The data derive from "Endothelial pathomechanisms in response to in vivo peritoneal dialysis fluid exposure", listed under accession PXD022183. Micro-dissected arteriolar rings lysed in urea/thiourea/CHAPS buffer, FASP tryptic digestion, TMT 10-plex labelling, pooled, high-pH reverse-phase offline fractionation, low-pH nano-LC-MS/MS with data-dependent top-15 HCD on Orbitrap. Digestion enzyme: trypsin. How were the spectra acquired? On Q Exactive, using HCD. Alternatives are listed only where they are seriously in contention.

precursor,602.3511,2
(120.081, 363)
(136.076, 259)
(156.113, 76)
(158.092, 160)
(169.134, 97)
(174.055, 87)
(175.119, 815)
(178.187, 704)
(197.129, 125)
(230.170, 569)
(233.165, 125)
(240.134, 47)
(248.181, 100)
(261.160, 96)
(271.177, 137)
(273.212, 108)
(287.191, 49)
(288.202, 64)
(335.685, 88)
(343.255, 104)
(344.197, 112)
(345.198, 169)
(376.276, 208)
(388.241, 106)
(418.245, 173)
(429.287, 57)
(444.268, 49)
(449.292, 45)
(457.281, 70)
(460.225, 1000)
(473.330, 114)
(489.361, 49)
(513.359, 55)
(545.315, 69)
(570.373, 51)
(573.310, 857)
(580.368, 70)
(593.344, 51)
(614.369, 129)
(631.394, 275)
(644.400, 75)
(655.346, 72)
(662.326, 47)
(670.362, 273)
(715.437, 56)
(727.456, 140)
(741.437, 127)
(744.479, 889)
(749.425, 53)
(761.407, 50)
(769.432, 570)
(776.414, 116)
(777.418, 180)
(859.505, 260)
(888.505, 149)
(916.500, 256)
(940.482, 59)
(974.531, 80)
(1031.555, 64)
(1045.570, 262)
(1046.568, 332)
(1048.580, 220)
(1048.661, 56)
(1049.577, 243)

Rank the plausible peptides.
  (+229.16)-DDIPVFLR - 0.99

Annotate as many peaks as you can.
b2	460.225
y6	744.479
b3	573.310
y1	175.119
b5	769.432
cleaved tag	230.170
imm(F)	120.081
y5	631.394
b4	670.362
y7	859.505
b6	916.500
y3-NH3	418.245
b1	345.198
y1-NH3	158.092
a6	888.505
y6-NH3	727.456
y2-NH3	271.177
y5-NH3	614.369
a5	741.437
int. FL-CO	233.165
int. PV	197.129
int. PVF	344.197
int. PV-CO	169.134
int. FL	261.160
int. IPVF	457.281
a3	545.315
y2	288.202
precursor-H2O^2	593.344

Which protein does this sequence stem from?
Ataxin-10 (ATXN10, Q9UBB4), residues 263 to 270.

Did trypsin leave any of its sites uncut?
Missed cleavages: none.